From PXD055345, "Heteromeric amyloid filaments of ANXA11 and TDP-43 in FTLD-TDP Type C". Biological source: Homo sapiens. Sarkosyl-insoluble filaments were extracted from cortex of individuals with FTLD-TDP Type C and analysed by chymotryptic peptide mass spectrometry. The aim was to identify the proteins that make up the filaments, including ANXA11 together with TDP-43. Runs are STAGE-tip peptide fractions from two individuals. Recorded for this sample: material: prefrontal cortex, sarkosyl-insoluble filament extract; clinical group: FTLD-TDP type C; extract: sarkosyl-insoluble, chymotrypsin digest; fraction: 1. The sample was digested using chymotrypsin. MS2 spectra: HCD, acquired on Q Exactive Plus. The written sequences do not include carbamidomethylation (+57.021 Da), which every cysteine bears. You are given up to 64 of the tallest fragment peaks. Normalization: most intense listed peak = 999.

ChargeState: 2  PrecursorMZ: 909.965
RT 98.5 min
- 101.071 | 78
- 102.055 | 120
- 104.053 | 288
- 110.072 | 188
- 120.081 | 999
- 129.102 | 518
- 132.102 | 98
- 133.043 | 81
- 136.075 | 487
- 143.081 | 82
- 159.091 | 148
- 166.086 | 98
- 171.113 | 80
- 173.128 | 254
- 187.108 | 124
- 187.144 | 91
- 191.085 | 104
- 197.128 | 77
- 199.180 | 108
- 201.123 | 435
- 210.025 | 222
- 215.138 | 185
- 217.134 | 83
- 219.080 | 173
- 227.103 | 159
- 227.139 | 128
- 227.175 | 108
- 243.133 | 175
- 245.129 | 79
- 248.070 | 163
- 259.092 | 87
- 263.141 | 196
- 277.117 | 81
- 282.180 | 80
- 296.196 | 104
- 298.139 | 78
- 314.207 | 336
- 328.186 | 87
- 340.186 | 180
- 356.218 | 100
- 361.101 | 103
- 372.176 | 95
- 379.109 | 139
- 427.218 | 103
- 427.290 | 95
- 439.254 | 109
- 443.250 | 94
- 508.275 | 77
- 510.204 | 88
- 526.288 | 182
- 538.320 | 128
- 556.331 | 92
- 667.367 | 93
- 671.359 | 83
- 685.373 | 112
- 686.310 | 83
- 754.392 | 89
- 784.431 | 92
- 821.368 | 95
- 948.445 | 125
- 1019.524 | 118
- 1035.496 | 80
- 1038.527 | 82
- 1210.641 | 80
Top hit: SILLEEVSPELVCSML
Assignment confidence: 0.99
Theoretical neutral mass: 1817.9155 Da
Bonds covered: 11 of 15
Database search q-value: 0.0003
Protein: Prosaposin (PSAP, P07602)
Neutral mass: 1817.915 Da
Order not shown by the fragments: S1-I2, P9-L11, C13-S14
Peak identities: {"201.123": "b2", "314.207": "b3", "104.053": "M immonium", "173.128": "a2", "263.141": "y2", "340.186": "internal-PEL", "379.109": "internal-CSM", "538.320": "b5-H2O", "948.445": "y8", "102.055": "E immonium", "685.373": "b6", "439.254": "internal-PELV", "296.196": "b3-H2O", "361.101": "internal-CSM-H2O", "427.218": "internal-SPEL", "356.218": "internal-LLE", "132.102": "y1", "427.290": "b4", "372.176": "internal-LEE", "667.367": "b6-H2O", "556.331": "b5", "784.431": "b7", "510.204": "y4", "686.310": "internal-PELVCS", "133.043": "C(cam) immonium", "1035.496": "y9", "1210.641": "b11", "245.129": "y2-H2O"}